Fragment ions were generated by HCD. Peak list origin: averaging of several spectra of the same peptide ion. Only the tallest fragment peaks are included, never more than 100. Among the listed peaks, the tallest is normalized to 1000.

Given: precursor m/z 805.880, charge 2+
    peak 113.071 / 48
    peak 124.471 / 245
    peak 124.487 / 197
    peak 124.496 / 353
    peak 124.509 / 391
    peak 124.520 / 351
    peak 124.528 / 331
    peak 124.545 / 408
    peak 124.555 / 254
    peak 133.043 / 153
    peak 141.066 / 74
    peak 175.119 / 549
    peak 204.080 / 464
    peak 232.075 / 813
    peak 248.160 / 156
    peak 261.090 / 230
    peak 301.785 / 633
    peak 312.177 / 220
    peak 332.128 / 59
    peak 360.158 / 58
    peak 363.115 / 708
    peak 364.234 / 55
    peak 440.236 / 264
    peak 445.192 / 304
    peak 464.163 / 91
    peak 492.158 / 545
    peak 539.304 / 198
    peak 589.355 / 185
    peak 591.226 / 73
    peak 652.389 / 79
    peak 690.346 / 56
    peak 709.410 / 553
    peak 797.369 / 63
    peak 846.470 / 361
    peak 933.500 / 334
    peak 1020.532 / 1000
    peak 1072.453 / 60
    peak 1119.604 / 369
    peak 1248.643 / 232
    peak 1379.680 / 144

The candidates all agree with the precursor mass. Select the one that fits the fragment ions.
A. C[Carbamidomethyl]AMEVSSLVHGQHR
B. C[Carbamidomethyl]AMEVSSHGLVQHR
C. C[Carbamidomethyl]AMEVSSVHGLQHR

B, C[Carbamidomethyl]AMEVSSHGLVQHR. Totals of matched b and y ions: 14 for A, 18 for B and 14 for C.

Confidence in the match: high, 99%
Ion assignments: {"175.119": "y1", "312.177": "y2", "440.236": "y3", "539.304": "y4", "652.389": "y5", "709.410": "y6", "846.470": "y7", "933.500": "y8", "1020.532": "y9", "1119.604": "y10", "1248.643": "y11", "1379.680": "y12", "690.346": "y12^2", "232.075": "b2", "363.115": "b3", "492.158": "b4", "591.226": "b5", "1072.453": "b10", "133.043": "a1", "204.080": "a2", "464.163": "a4", "797.369": "prec-NH3^2", "261.090": "int ME", "332.128": "int AME", "360.158": "int MEV"}